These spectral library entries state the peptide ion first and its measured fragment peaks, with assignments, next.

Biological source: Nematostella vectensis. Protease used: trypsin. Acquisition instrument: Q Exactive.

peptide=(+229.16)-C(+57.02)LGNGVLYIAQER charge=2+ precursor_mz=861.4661
```
101.071(4) <imm. Q>
110.071(12)
112.087(6) <imm. R-NH3>
115.086(3)
116.070(4)
120.080(5)
136.075(28) <imm. Y>
138.054(5)
140.047(17)
158.092(8) <y1-NH3>
158.135(7)
168.065(4)
175.118(42) <y1>
176.159(20)
188.159(15)
200.102(4) <AQ internal>
230.169(100) <whole tag>
248.180(6)
269.123(4)
277.153(5) <LY internal>
287.134(5) <y2-NH3>
307.105(3)
325.115(3)
331.216(3)
343.252(5)
362.204(17) <a1>
376.274(17)
390.199(35) <b1>
397.180(4)
414.253(4)
415.722(7)
432.218(3) <y3>
458.278(5)
475.288(7) <a2>
485.290(5)
494.282(7)
503.251(8) <y4>
503.288(6) <b2>
560.304(5) <b3>
598.374(3)
616.339(5) <y5>
656.417(4)
674.346(7) <b4>
731.368(14) <b5>
779.403(6) <y6>
802.440(8) <a6>
815.955(4)
819.477(4)
830.435(25) <b6>
852.457(5) <p-H2O(2+)>
892.488(9) <y7>
943.521(26) <b7>
1048.575(10) <y9>
1106.583(22) <b8>
1162.621(6) <y10>
1212.126(5)
1219.643(30) <y11>
1290.702(7) <b10>
1332.721(21) <y12>
1492.751(12)
1546.757(7)
1563.788(26)
1564.785(65)
1704.888(14)
```
Confidence: high

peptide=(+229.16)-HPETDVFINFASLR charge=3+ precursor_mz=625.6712
```
110.071(2) <imm. H>
112.087(1) <imm. R-NH3>
120.081(40) <imm. F>
136.075(3)
158.092(3) <y1-NH3>
173.128(2) <SL-CO internal>
175.118(14) <y1>
176.159(5)
187.107(2)
199.107(3) <PE-CO internal>
201.123(2) <SL internal>
217.081(2) <TD internal>
219.148(1)
227.102(4) <PE internal>
228.133(3) <IN internal>
230.169(12) <whole tag>
233.164(6) <FI-CO internal>
234.123(3) <NF-CO internal>
248.180(1)
254.149(1)
261.159(2) <FI internal>
262.117(3) <NF internal>
271.175(3) <y2-NH3>
288.202(2) <y2>
328.149(2) <PET internal>
333.154(3) <NFA internal>
337.167(1)
339.233(6) <a1>
358.207(3) <y3-NH3>
366.225(2)
367.228(38) <b1>
375.202(3) <FIN internal>
375.233(5) <y3>
376.274(2)
383.189(2)
404.701(4)
425.165(2)
429.244(2) <y4-NH3>
443.176(8) <PETD internal>
446.270(10) <y4>
528.271(2) <b7(2+)>
565.327(13) <a3>
593.323(11) <b3>
593.339(12) <y5>
676.359(5) <b4-H2O>
690.354(5) <y6-NH3>
694.370(6) <b4>
707.381(34) <y6>
718.349(5)
791.386(9) <b5-H2O>
803.439(2) <y7-NH3>
808.391(1)
809.396(100) <b5>
820.464(18) <y7>
862.457(1)
880.470(13) <a6>
908.464(22) <b6>
950.507(2) <y8-NH3>
967.532(17) <y8>
1027.538(2) <a7>
1055.533(8) <b7>
1066.600(2) <y9>
1181.632(2) <y10>
1282.670(2)
```
Confidence: high

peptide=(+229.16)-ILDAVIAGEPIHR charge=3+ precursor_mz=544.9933
```
101.071(2)
102.055(8) <imm. E>
110.071(12) <imm. H>
116.070(2)
120.080(2)
155.092(2)
157.133(7) <IA-CO internal>
158.092(3) <y1-NH3>
175.118(31) <y1>
183.148(5) <PI-CO internal>
185.127(8) <IA internal>
185.164(2)
187.071(5) <DA internal>
211.143(2) <PI internal>
227.102(1) <EP internal>
230.169(8) <whole tag>
242.149(4) <IAG internal>
258.107(3) <AGE internal>
278.123(2)
284.122(2) <GEP internal>
295.150(11) <y2-NH3>
312.176(10) <y2>
315.258(4) <a1>
317.175(2) <y5-H2O(2+)>
321.704(2)
343.253(11) <b1>
348.201(3) <PIH internal>
350.182(1)
376.274(1)
384.213(2)
406.725(3)
425.260(5) <y3>
427.779(2)
456.336(7) <b2>
462.240(4)
462.280(2)
473.362(1)
503.282(7)
505.286(6) <y4-NH3>
512.271(4)
522.313(73) <y4>
533.289(1)
535.275(3)
570.359(2)
571.363(65) <b3>
605.302(3)
614.404(4) <a4>
633.344(2) <y5-H2O>
641.397(5)
642.400(100) <b4>
651.354(5) <y5>
691.349(3) <y6-NH3>
708.376(45) <y6>
713.473(12) <a5>
740.466(2)
741.468(96) <b5>
762.385(3) <y7-NH3>
779.413(59) <y7>
854.552(6) <b6>
892.497(19) <y8>
925.592(2) <b7>
940.500(2)
1051.531(2)
1088.705(8)
```
Confidence: high

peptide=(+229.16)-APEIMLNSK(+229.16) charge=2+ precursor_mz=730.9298
```
100.103(2)
101.071(4)
102.055(3) <imm. E>
110.071(23)
112.087(2)
115.086(2)
120.081(6)
133.042(5)
136.075(8)
138.054(2)
140.047(11)
158.092(3)
158.135(7)
168.065(2)
175.118(12)
176.159(16)
188.159(11)
199.107(5)
227.102(13)
229.166(2)
230.169(100) <whole tag>
248.180(17)
266.078(2)
273.211(32) <a1>
284.088(2)
301.206(44) <b1>
307.105(2)
313.133(5)
315.259(3)
340.185(8) <PEI internal>
343.253(4)
355.194(2)
369.210(2)
376.275(19) <y1>
377.237(3)
471.228(2) <PEIM internal>
473.328(2)
499.308(3) <a3>
527.301(9) <b3>
563.298(4)
571.362(2)
577.348(12) <y3>
581.331(2)
612.390(3) <a4>
640.383(6) <b4>
690.434(8) <y4>
771.422(5) <b5>
821.473(11) <y5>
884.508(2) <b6>
885.512(5)
925.606(13)
934.554(4) <y6>
999.557(5)
1003.523(3)
1010.702(2)
1064.603(2)
1160.651(9) <y8>
1161.654(36)
1232.690(6)
1286.707(4)
1302.737(2)
1303.732(14)
1304.729(28)
1443.844(2)
```
Confidence: high

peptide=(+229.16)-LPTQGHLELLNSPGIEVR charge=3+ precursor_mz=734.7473
```
101.070(3) <imm. Q>
110.070(100) <imm. H>
136.074(4)
155.080(3) <PG internal>
158.090(3) <y1-NH3>
167.091(17) <GH-CO internal>
175.117(19) <y1>
176.157(3)
195.085(4) <GH internal>
215.136(2) <LE-CO internal>
223.152(3) <HL-CO internal>
230.167(22) <whole tag>
243.131(6) <LE internal>
251.147(3) <HL internal>
268.162(2) <PGI internal>
274.184(20) <y2>
301.240(2)
315.255(7) <a1>
329.234(6)
343.250(23) <b1>
356.213(2) <LEL internal>
376.271(5)
397.203(4) <PGIE internal>
402.214(2)
409.242(2)
442.317(5)
477.317(6)
513.353(4) <a3>
523.338(4) <b3-H2O>
541.348(5) <b3>
573.329(3) <y5>
641.410(2) <a4>
651.393(4) <b4-H2O>
653.354(3) <y6-NH3>
669.404(15) <b4>
670.377(17) <y6>
673.362(3)
726.425(45) <b5>
746.414(2)
749.363(2)
786.444(3)
818.461(6)
835.488(64) <a6>
845.471(2) <b6-H2O>
854.426(5) <y8-NH3>
863.482(67) <b6>
871.451(23) <y8>
899.529(4)
948.571(10) <a7>
976.565(22) <b7>
984.535(18) <y9>
1077.613(7) <a8>
1087.596(3) <b8-H2O>
1097.617(13) <y10>
1105.606(56) <b8>
1190.693(3) <a9>
1208.650(3) <y11-H2O>
1218.688(16) <b9>
1226.658(15) <y11>
1311.661(3)
1331.773(2) <b10>
1339.741(7) <y12>
1468.789(22)
1513.812(12)
```
Confidence: high

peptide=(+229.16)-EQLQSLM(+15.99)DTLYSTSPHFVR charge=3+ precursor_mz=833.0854
```
101.069(9) <imm. Q>
110.069(44) <imm. H>
120.079(41) <imm. F>
136.074(52) <imm. Y>
171.074(11)
175.117(32) <y1>
187.142(8)
199.069(13) <DT-H2O internal>
217.079(12) <DT internal>
230.167(23) <whole tag>
235.115(16) <PH internal>
263.066(38) <M(+15.99)D internal>
274.184(11) <y2>
282.105(7)
285.131(12) <HF internal>
346.102(29) <M(+15.99)DT-H2O internal>
359.208(13) <b1>
364.113(14) <M(+15.99)DT internal>
376.148(8) <LM(+15.99)D internal>
376.271(9)
377.234(9)
421.250(16) <y3>
459.185(7)
463.180(8) <SLM(+15.99)D internal>
474.225(7)
487.265(38) <b2>
497.298(14)
523.288(42)
525.291(30)
558.308(15) <y4>
572.354(10) <a3>
600.350(49) <b3>
638.333(10) <y5-NH3>
655.359(58) <y5>
672.358(51)
700.410(9) <a4>
728.405(94) <b4>
742.390(29) <y6>
743.395(68)
797.426(78) <b5-H2O>
812.418(13)
815.436(95) <b5>
843.436(31) <y7>
878.462(14)
900.525(8) <a6>
906.456(36)
910.509(37) <b6-H2O>
928.519(58) <b6>
930.467(86) <y8>
970.483(33)
1075.541(15)
1075.554(9) <b7>
1093.529(100) <y9>
1102.574(22)
1117.550(13)
1126.579(15) <b8-CH4SO>
1190.579(9) <b8>
1206.612(27) <y10>
1209.615(15)
1227.626(15) <b9-CH4SO>
1273.612(13) <b9-H2O>
1291.624(21) <b9>
1307.658(8) <y11>
1422.684(11) <y12>
```
Confidence: high